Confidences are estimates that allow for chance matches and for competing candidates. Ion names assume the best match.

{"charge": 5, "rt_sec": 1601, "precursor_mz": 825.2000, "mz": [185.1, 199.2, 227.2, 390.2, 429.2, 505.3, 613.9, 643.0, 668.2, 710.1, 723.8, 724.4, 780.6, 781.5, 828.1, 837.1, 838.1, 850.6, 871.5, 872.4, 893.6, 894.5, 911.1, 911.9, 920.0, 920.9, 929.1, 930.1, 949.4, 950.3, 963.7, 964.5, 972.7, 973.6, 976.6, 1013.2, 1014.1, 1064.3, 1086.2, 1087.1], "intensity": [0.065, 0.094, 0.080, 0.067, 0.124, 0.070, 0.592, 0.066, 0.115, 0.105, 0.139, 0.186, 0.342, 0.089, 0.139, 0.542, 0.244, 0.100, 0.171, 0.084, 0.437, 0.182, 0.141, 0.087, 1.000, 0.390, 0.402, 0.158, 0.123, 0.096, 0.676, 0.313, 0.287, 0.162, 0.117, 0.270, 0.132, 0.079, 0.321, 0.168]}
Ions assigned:
* 390.2 = y3
* 505.3 = y4
* 668.2 = y5
* 949.4 = y8
* 1064.3 = y9
* 871.5 = y15 2+
* 920.0 = y16 2+
* 227.2 = b2
* 723.8 = b13 2+
* 780.6 = b14 2+
* 837.1 = b15 2+
* 893.6 = b16 2+
* 929.1 = b17 2+
* 972.7 = b18 2+
* 1086.2 = b20 2+
* 963.7 = b18-H2O 2+
* 199.2 = a2 or b4 2+
* 828.1 = y14 2+ or b15-H2O 2+
* 976.6 = y17 2+ or y26 3+
* 1013.2 = b19-H2O 2+ or y27-H2O 3+
Proposed sequence: LILGTHTSDEQNHLLIASVQLPSEDAQFDGSHYDNEK - 90%
Modified residues: none; Formula: C178H273N49O64; Calculated mass: 4120.9614 Da; Cleavages seen: 15 of 36; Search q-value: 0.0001; Residues the ladder does not order: L3-H13, V19-Q20, S23-F28, G30-H32, N35-K37

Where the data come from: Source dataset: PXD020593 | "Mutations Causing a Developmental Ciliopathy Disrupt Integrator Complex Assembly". Organisms in this study: Drosophila melanogaster and Homo sapiens. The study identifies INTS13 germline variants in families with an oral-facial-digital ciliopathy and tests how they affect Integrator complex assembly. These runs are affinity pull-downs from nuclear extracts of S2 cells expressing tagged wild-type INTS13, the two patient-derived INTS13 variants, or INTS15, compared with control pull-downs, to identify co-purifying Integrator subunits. Recorded for this sample: strain: S2. For digestion, trypsin was used. Spectrometer: Orbitrap Fusion. Fragments were measured at unit resolution, so match them within 0.5 m/z.